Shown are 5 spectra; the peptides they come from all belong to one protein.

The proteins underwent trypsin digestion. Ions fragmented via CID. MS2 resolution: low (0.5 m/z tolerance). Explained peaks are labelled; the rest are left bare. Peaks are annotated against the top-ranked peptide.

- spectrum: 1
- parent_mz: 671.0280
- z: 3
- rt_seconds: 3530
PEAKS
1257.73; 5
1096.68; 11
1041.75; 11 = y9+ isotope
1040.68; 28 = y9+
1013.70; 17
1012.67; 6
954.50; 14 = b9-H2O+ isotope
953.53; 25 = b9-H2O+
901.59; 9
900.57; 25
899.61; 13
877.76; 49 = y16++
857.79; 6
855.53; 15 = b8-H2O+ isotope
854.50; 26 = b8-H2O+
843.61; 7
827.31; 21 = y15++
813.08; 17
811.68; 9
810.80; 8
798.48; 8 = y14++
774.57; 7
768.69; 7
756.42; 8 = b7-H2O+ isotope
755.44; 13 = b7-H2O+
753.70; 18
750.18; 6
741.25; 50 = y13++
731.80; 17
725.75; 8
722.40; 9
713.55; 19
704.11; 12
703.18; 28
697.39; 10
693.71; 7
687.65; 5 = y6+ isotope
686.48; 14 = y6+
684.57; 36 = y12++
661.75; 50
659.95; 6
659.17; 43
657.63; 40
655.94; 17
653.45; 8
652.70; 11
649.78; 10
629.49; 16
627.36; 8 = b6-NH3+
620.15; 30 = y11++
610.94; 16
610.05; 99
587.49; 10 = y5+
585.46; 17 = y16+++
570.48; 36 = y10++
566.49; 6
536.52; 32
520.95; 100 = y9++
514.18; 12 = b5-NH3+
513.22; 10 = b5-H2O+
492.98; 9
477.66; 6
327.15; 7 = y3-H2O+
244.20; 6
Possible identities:
* QETGDIEVVPEKVEILGR - 0.99

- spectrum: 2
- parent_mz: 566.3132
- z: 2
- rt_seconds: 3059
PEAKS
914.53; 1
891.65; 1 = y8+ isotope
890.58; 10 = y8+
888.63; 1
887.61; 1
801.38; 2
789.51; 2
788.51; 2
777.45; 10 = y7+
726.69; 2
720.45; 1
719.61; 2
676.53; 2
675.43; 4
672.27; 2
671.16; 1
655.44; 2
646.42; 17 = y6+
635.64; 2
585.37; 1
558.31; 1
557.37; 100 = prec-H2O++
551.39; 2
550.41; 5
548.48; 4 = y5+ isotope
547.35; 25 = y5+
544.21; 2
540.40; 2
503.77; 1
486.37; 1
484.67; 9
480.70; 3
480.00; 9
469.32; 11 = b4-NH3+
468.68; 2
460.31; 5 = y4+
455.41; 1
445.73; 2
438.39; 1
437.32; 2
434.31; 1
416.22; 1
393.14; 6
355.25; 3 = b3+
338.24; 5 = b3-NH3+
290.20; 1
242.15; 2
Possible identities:
* QLLMVSGIDR - 0.99

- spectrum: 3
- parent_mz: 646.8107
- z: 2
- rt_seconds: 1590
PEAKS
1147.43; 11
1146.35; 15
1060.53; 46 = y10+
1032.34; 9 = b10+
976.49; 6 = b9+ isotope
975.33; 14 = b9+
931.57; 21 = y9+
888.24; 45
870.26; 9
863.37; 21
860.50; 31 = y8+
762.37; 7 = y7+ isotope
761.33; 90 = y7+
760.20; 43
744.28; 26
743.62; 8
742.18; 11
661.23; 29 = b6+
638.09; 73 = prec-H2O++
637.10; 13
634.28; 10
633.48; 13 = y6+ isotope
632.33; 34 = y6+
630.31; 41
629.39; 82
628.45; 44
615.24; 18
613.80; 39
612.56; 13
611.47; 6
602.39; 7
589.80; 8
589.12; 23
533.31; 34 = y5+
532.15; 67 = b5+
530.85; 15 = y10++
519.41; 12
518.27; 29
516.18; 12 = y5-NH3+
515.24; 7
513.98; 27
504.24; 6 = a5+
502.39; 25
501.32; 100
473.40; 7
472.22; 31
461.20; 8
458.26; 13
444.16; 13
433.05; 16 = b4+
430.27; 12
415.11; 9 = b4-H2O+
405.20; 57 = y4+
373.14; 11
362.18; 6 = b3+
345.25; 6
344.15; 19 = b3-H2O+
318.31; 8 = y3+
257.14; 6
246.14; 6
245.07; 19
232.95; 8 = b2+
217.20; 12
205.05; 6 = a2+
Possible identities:
* TMEAVEVQSGNK - 0.99

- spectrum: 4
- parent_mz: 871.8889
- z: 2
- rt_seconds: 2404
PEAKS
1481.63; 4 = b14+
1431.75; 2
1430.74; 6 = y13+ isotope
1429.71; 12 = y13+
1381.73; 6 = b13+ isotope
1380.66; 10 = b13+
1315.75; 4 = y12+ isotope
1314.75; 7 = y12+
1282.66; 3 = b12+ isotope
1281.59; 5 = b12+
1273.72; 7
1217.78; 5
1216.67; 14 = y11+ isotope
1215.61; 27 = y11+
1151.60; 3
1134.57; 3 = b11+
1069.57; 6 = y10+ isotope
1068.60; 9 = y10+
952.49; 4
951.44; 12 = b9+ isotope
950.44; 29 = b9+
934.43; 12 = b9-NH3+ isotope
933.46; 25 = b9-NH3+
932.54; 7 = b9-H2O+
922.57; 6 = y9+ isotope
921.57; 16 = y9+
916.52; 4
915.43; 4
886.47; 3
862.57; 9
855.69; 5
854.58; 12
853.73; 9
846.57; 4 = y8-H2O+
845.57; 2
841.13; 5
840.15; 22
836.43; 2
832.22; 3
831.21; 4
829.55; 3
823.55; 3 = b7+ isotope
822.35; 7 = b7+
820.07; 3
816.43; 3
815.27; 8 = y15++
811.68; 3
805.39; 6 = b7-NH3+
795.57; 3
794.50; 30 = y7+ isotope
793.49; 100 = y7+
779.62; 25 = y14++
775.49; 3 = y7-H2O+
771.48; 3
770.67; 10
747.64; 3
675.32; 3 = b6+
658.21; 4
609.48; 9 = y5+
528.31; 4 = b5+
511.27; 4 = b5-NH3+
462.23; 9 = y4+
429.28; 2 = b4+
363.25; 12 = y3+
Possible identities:
* NAQDVM[+15.9949]M[+15.9949]GAPSFVTDK - 0.99

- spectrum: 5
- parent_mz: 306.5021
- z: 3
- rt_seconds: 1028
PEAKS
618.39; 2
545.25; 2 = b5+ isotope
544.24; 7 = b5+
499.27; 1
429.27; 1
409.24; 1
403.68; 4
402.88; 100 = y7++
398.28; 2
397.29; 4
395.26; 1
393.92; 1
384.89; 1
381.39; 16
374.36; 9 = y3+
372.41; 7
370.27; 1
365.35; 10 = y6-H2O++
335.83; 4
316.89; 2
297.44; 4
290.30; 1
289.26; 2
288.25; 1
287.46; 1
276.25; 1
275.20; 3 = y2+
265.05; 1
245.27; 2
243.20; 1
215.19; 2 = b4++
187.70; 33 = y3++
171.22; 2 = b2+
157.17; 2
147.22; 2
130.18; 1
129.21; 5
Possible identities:
* LGEEDVKK - 0.99

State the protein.
Aspartate--tRNA ligase (aspS, A0A1M6BWM7, Butyrivibrio fibrisolvens).

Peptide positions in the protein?
QETGDIEVVPEKVEILGR (86-103), QLLMVSGIDR (202-211), TMEAVEVQSGNK (337-348), LGEEDVKK (507-514), NAQDVMMGAPSFVTDK (561-576).

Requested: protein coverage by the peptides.
64 of 591 amino acid residues (11%).